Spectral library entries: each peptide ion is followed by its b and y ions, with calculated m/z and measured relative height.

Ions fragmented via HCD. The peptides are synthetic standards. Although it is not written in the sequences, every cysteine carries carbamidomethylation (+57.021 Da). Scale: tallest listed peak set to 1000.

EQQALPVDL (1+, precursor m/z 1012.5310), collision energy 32
247.129 [81] (y2)
258.108 [258] (b2)
346.197 [48] (y3)
386.167 [436] (b3)
443.250 [1000] (y4)
457.204 [693] (b4)
556.334 [161] (y5)
570.288 [210] (b5)
667.341 [16] (b6)

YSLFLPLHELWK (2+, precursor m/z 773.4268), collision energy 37
147.113 [169] (y1)
251.103 [483] (b2)
333.192 [191] (y2)
364.187 [303] (b3)
413.235 [11] (y6²⁺)
446.276 [146] (y3)
461.761 [202] (y7²⁺)
511.255 [67] (b4)
518.303 [34] (y8²⁺)
575.319 [225] (y4)
624.339 [11] (b5)
712.378 [416] (y5)
825.462 [124] (y6)
922.515 [1000] (y7)
971.535 [11] (b8)
1035.599 [202] (y8)
1100.578 [22] (b9)
1182.667 [124] (y9)
1295.751 [34] (y10)
1382.783 [22] (y11)

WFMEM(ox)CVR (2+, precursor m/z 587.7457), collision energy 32
175.119 [202] (y1)
274.187 [56] (y2)
334.155 [225] (b2)
421.172 [56] (y6²⁺)
434.218 [202] (y3)
465.195 [22] (b3)
494.706 [56] (y7²⁺)
581.253 [124] (y4)
710.296 [247] (y5)
841.336 [1000] (y6)
988.405 [494] (y7)

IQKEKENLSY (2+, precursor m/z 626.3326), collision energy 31
182.081 [240] (y1)
242.150 [450] (b2)
269.113 [460] (y2)
492.280 [110] (b8²⁺)
499.287 [100] (b4)
505.761 [150] (y8²⁺)
535.796 [160] (b9²⁺)
569.791 [100] (y9²⁺)
753.378 [130] (y6)
870.468 [170] (b7)
882.420 [240] (y7)
983.552 [210] (b8)
1010.515 [1000] (y8)

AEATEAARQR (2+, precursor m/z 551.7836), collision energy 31
175.119 [530] (y1)
201.087 [290] (b2)
272.124 [230] (b3)
301.180 [260] (y5²⁺)
303.178 [120] (y2)
451.744 [1000] (y8²⁺)
928.448 [170] (b9)

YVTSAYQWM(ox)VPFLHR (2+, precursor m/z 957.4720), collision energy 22
175.119 [217] (y1)
263.139 [43] (b2)
312.178 [337] (y2)
522.256 [87] (b5)
669.383 [1000] (y5)
696.848 [76] (y10²⁺)
768.452 [196] (y6)
775.882 [87] (y12²⁺)
813.378 [402] (b7)
826.406 [641] (y13²⁺)
915.487 [228] (y7)
999.457 [87] (b8)
1101.566 [380] (y8)
1146.492 [76] (b9)
1229.625 [250] (y9)
1245.561 [348] (b10)
1392.688 [228] (y10)
1463.725 [65] (y11)

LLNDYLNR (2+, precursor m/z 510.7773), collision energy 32
175.119 [70] (y1)
227.175 [220] (b2)
289.162 [70] (y2)
341.218 [20] (b3)
402.246 [140] (y3)
454.235 [10] (y7²⁺)
456.245 [10] (b4)
565.309 [310] (y4)
680.336 [210] (y5)
794.379 [1000] (y6)
907.463 [160] (y7)

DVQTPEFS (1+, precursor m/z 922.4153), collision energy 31
106.050 [20] (y1)
215.103 [190] (b2)
253.118 [220] (y2)
343.161 [320] (b3)
382.161 [80] (y3)
444.209 [240] (b4)
479.214 [1000] (y4)
580.261 [170] (y5)

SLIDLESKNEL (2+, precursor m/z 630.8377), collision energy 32
132.102 [110] (y1)
201.123 [1000] (b2)
314.207 [120] (b3)
375.187 [40] (y3)
416.724 [20] (y7²⁺)
429.234 [240] (b4)
503.282 [150] (y4)
530.780 [30] (y9²⁺)
542.318 [40] (b5)
565.290 [30] (b10²⁺)
590.314 [400] (y5)
671.361 [30] (b6)
719.357 [310] (y6)
758.393 [20] (b7)
832.441 [270] (y7)
886.488 [20] (b8)
947.468 [570] (y8)
1000.531 [90] (b9)
1060.552 [250] (y9)
1129.573 [100] (b10)